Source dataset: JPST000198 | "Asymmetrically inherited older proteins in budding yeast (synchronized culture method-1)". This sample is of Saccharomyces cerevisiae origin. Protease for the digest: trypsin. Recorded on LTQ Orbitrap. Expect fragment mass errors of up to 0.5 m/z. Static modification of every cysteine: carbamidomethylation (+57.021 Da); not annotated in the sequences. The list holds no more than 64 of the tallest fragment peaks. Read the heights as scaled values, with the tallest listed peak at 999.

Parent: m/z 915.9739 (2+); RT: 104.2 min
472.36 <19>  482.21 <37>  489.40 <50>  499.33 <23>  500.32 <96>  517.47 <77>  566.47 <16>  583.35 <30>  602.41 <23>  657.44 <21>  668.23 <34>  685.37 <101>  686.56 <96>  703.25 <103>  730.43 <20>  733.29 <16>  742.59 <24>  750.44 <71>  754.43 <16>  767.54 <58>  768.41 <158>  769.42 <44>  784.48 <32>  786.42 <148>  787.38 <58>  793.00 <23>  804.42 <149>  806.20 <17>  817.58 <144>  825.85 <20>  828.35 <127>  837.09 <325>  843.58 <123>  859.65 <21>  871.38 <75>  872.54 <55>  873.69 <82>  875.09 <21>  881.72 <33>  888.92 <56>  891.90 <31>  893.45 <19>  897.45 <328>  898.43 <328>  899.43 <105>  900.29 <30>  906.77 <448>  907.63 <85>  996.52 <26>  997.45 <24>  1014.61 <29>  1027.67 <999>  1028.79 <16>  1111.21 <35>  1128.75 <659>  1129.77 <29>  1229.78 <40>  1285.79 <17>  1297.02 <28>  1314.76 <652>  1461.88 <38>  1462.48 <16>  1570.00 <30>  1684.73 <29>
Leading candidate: TGPNFWTPISQLNLDK
Estimated probability: 0.99
Mods: none
Bonds covered: 9 of 15
Organism: Saccharomyces cerevisiae
Measured neutral mass: 1829.933 Da
Assigned peaks: y4-NH3 (472.36) | b5-H2O (499.33) | b5-NH3 (500.32) | y5 (602.41) | b6-H2O (685.37) | b6 (703.25) | y6 (730.43) | b7-H2O (786.42) | b7 (804.42) | y7 (817.58) | y14++ (837.09) | p-H2O++ (906.77) | b9-H2O (996.52) | b9 (1014.61) | y9 (1027.67) | y9 isotope (1028.79) | y10 (1128.75) | y10 isotope (1129.77) | b11 (1229.78) | y11 (1314.76) | y12 (1461.88) | b14 (1570.00)